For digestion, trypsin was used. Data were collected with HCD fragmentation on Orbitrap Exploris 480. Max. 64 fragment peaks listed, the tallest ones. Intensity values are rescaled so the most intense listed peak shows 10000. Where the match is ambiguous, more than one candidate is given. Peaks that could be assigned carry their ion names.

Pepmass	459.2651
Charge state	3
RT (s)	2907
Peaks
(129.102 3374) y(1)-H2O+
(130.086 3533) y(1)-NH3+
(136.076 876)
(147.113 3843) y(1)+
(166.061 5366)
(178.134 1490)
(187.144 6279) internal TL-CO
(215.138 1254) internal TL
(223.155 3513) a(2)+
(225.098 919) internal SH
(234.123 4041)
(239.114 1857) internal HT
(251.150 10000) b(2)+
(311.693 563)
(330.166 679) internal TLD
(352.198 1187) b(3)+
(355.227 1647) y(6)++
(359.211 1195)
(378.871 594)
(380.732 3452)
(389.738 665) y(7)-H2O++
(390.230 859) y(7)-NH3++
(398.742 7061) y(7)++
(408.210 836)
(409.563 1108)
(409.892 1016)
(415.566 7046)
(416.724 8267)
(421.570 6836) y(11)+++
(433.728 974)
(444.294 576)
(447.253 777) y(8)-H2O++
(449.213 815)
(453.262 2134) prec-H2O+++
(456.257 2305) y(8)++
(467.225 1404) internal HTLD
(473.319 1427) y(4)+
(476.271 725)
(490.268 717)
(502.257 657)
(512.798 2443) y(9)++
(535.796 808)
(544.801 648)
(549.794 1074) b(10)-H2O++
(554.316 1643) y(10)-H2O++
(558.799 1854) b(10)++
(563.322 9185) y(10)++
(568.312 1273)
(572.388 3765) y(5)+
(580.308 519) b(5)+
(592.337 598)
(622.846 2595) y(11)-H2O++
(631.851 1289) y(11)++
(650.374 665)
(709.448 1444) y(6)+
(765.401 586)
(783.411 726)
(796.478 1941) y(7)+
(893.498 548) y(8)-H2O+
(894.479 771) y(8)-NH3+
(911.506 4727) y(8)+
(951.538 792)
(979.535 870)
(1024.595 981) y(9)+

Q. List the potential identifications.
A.
- LHTLDSHVRGIK - 99%